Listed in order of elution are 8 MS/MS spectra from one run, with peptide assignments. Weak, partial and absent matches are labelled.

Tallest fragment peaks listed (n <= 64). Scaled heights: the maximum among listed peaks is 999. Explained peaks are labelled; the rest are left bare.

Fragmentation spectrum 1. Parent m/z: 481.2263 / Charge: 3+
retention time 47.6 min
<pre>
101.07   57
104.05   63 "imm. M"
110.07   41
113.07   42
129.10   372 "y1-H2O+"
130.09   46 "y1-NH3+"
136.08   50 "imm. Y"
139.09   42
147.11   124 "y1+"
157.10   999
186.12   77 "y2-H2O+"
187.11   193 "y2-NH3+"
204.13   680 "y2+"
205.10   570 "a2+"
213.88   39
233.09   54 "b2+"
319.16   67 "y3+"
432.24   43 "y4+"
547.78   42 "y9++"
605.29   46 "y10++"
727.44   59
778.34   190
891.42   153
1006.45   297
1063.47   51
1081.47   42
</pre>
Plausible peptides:
1. TMDVDRYEIDGK 99%
Mods: none; Theoretical neutral mass: 1440.6555 Da; Explained intensity: 55%; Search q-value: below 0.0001

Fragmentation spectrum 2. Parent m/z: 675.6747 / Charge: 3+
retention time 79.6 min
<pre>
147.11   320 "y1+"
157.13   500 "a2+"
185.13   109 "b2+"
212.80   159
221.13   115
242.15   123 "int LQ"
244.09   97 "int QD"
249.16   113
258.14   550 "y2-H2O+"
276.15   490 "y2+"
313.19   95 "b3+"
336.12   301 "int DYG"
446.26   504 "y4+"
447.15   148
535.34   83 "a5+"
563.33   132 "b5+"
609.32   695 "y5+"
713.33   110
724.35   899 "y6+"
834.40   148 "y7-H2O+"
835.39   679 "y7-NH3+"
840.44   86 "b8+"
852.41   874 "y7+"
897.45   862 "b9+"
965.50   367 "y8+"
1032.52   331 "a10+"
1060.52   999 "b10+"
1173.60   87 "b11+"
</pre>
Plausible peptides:
1. ALQLHGGYGYLQDYGIEK 99%
Mods: none; Theoretical neutral mass: 2024.0003 Da; Explained intensity: 94%; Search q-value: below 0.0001

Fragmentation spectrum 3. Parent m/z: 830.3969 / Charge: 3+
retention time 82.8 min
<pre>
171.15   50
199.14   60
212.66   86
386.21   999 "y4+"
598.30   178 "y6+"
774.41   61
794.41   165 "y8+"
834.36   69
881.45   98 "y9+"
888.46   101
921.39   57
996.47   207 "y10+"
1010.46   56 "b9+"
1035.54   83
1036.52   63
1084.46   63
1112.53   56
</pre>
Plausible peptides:
1. ASLDATC(cam)KYPWTVDSPVPDPGGR 90%
Mods: carbamidomethylation on C7; Theoretical neutral mass: 2488.1693 Da; Explained intensity: 69%; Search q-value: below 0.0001

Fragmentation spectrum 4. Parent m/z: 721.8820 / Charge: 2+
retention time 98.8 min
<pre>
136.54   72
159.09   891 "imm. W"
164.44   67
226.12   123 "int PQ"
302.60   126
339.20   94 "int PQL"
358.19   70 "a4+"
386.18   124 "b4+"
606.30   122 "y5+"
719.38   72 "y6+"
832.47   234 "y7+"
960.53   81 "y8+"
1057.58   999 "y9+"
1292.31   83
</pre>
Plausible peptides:
1. AGAWPQLLATMQR 90%
Mods: none; Theoretical neutral mass: 1441.7500 Da; Explained intensity: 89%; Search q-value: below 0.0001

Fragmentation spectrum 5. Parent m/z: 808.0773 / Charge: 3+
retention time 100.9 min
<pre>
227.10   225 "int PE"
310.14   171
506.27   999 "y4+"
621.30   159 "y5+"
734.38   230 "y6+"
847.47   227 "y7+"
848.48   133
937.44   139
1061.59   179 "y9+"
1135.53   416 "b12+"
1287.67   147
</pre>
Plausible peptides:
1. VGGPHGPGNTFNPETLLLDPYAR 90%
Mods: none; Theoretical neutral mass: 2421.2077 Da; Explained intensity: 80%; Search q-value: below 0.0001

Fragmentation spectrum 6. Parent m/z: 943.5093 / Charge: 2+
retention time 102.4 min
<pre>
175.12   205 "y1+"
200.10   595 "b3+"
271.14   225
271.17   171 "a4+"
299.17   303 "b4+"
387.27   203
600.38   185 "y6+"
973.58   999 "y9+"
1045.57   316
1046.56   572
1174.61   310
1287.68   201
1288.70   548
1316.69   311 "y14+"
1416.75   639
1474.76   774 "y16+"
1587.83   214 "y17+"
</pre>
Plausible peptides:
1. GAAVLGTGGGGDPYIGALLAR 90%
Mods: none; Theoretical neutral mass: 1885.0058 Da; Explained intensity: 55%; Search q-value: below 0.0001

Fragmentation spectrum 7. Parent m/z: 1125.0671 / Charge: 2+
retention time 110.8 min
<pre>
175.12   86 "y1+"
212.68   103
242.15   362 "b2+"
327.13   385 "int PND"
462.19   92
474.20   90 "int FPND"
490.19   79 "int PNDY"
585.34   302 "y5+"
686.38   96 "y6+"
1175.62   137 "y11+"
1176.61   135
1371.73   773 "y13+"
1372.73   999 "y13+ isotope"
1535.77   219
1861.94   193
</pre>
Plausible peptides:
1. LQFPNDYPVGGVEFTPLAER 90%
Mods: none; Theoretical neutral mass: 2248.1164 Da; Explained intensity: 82%; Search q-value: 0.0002

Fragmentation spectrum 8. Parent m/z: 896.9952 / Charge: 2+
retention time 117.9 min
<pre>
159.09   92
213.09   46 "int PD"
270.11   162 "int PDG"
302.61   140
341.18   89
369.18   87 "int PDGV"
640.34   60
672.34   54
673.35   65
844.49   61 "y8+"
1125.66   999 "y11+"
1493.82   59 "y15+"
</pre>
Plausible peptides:
1. DALPDGVPALTGDVLAIR 60%
2. something unlisted 40%

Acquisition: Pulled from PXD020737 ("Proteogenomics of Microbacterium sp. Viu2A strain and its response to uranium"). Derived from Microbacterium sp. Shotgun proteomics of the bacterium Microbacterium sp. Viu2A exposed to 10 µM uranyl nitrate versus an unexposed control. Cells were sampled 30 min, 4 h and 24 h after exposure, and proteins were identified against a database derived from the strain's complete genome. Experimental condition: strain: Viu2A. Protease used: trypsin. Instrument: Q Exactive HF.